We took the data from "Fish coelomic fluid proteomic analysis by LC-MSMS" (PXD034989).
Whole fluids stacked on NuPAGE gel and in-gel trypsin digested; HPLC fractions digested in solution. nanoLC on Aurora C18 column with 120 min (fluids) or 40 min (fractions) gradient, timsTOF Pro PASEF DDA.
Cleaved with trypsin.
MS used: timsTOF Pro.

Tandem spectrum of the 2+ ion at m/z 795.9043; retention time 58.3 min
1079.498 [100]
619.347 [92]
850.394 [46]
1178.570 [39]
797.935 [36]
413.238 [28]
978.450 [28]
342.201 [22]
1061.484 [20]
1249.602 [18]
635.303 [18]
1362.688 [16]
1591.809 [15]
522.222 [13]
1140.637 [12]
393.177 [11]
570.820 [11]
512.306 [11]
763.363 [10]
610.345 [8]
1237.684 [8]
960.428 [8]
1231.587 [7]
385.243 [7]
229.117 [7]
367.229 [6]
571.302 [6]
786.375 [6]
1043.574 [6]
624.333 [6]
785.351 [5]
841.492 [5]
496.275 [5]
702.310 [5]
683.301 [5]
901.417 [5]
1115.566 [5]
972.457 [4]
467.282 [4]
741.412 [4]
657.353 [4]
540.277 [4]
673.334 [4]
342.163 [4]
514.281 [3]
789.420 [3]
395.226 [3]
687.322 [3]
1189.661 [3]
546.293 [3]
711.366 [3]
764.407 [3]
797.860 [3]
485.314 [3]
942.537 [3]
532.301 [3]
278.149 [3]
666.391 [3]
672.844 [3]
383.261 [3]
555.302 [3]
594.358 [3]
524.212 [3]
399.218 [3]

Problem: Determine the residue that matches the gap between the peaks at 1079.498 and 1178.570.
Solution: A residue mass of 99.068, that of valine (V), matches the observed gap of 99.072.

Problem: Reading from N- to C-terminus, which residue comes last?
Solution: Lysine, symbol K.

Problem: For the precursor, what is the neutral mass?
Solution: By the relation M = (m/z − 1.00728) × 2, M is 1589.794 Da.

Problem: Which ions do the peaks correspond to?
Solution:
278.149 y2
393.177 y3
522.222 y4
635.303 y5
763.363 y6
850.394 y7
978.450 y8
1079.498 y9
1178.570 y10
1249.602 y11
1362.688 y12
229.117 b2
342.201 b3
413.238 b4
512.306 b5
741.412 b7
1061.484 y9-H2O
1231.587 y11-H2O
672.844 y12-H2O^2
673.334 y12-NH3^2
395.226 b4-H2O
385.243 a4

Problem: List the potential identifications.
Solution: VELAVTQSQLEDMK
Conf.: confident
Lower-ranked matches: none found